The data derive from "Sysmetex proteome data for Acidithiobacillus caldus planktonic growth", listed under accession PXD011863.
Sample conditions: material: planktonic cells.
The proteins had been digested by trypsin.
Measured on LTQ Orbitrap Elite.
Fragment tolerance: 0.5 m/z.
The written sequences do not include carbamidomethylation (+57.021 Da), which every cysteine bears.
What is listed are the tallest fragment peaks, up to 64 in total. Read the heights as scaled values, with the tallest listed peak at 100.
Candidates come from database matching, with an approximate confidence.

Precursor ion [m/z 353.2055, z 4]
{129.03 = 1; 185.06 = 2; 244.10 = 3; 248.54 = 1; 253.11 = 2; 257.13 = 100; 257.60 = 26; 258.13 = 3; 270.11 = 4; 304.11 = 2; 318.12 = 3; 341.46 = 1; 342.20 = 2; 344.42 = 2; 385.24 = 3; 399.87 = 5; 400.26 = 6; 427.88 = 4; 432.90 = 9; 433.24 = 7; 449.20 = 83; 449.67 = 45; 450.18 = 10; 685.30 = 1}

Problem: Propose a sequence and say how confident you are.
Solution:
#1 LVREHFDLRPK, 0.99

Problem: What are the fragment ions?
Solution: 244.10 (y2); 257.13 (y4²⁺); 318.12 (b5²⁺); 399.87 (y9³⁺); 400.26 (y3); 432.90 (y10³⁺); 449.20 (b7²⁺)

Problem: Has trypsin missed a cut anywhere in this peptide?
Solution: Count: 1. Location: after R3.